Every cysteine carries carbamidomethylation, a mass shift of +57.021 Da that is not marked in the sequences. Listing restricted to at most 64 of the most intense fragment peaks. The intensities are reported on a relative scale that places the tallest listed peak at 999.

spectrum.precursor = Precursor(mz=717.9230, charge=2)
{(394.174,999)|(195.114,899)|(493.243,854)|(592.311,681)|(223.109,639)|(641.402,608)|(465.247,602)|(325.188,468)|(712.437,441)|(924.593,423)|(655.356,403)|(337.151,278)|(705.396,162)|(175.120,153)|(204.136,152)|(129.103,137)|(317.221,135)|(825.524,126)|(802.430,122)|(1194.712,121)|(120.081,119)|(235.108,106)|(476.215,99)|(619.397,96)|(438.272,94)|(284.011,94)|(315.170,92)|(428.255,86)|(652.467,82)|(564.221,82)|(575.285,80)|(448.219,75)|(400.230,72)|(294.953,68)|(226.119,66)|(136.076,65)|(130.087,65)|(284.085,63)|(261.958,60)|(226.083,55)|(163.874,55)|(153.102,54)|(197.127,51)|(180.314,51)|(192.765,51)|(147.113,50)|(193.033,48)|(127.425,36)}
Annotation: y1+ at 147.113; y2+ at 204.136; y3+ at 317.221; y6+ at 641.402; y7+ at 712.437; y8+ at 825.524; y9+ at 924.593; y12+ at 1194.712; y1-H2O+ at 129.103; y1-NH3+ at 130.087; y4-NH3+ at 428.255; b2-H2O+ at 223.109; b3-H2O+ at 337.151; b4-H2O+ at 394.174; b5-H2O+ at 493.243; b6-H2O+ at 592.311; b7-H2O+ at 705.396; internal PVQ at 325.188; internal PVQL at 438.272
Ranked matches:
1. [+42.0106]-TPNGVVLAPVQLGK (prob. 0.99)
PTMs: acetylation on the N-terminus; Backbone bonds with an ion: 8 of 13; Protein: Cytoplasmic dynein 1 heavy chain 1 (DYNC1H1, Q14204); Taxon: Homo sapiens; Order not fixed by the main ion series: T1-P2, N3-V5, P9-Q11

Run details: The sample was taken from Homo sapiens. The sample was digested using trypsin. Fragment ions were generated by HCD.